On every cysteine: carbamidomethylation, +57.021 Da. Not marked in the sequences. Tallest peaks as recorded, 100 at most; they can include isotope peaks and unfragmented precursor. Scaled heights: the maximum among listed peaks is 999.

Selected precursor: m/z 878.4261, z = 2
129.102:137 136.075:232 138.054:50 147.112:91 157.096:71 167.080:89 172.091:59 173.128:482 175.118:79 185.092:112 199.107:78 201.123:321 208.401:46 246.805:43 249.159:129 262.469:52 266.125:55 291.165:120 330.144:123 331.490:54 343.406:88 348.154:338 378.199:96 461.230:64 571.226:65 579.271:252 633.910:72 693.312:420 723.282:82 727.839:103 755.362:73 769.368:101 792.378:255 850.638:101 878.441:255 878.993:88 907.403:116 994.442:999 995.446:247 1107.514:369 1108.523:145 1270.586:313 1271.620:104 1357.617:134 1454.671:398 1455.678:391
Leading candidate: SLTPSYLSDVNSNSSGK
P(correct): 99%
Modifications: none
Formula: C73H118N20O30
Calculated monoisotopic mass: 1754.8323 Da
Precursor error: +3.1 ppm
Protein's organism: Mytilus edulis
Order taken from the database: S1-L2, S12-N13, S15-G16
Peak identities: y1-H2O 129.102, imm(Y) 136.075, y1 147.112, internal-PS-CO 157.096, internal-PS-H2O 167.080, a2 173.128, internal-PS 185.092, internal-TP 199.107, b2 201.123, y3 291.165, internal-PSY-H2O 330.144, internal-PSY 348.154, y4 378.199, y6 579.271, y7 693.312, y14²⁺ 727.839, y8 792.378, y9 907.403, y10 994.442, y10 iso1 995.446, y11 1107.514, y11 iso1 1108.523, y12 1270.586, y13 1357.617, y14 1454.671, y14 iso1 1455.678

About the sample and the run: Species: Mytilus edulis. Conditions of this sample: material: digestive gland mitochondria; extract: phosphoprotein enrichment; treatment: normoxic control. Proteins were subjected to digestion with trypsin. The instrument was Q Exactive.